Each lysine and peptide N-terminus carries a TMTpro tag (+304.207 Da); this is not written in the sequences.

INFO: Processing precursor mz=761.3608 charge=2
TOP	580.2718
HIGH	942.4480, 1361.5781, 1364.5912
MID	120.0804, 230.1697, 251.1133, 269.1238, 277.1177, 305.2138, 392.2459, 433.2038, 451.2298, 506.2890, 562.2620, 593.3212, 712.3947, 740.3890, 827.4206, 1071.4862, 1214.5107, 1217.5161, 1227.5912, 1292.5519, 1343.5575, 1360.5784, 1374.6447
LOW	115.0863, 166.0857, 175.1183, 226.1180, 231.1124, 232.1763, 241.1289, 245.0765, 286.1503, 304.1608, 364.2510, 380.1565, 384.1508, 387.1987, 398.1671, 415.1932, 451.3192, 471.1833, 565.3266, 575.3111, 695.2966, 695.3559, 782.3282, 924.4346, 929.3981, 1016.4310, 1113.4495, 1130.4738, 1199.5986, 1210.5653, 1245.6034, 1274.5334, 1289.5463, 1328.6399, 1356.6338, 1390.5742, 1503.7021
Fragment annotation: {"y1 +F": 166.0857, "y3 +RE": 451.2298, "y4 +E": 580.2718, "y5 +D": 695.2966, "y6 +S": 782.3282, "y7 +F": 929.3981, "y8 +S": 1016.4310, "y9 +N": 1130.4738, "b1 +S": 392.2459, "b2 +N": 506.2890, "b3 +S": 593.3212, "b4 +F": 740.3890, "b5 +S": 827.4206, "b6 +D": 942.4480, "b7 +E": 1071.4862, "b8 +R": 1227.5912, "b9 +E": 1356.6338, "y2-H2O": 277.1177, "y4-H2O": 562.2620, "y9-NH3": 1113.4495, "b3-H2O": 575.3111, "b6-H2O": 924.4346, "b8-NH3": 1210.5653, "a1": 364.2510, "a3": 565.3266, "a4": 712.3947, "a8": 1199.5986, "a9": 1328.6399, "int. DE": 245.0765, "int. ER": 286.1503, "int. ERE": 415.1932, "imm. F": 120.0804, "cleaved tag": 305.2138}
Top candidate: SNSFSDEREF [0.99]
Share of listed intensity explained: 57%
Bonds covered: 9 of 9
From protein: AHNAK nucleoprotein (Ahnak, E9Q616)
Residues: 5553-5562

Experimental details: The sample originates from Mus musculus. Protein cleavage by trypsin. What were the spectra measured on? Orbitrap Fusion Lumos.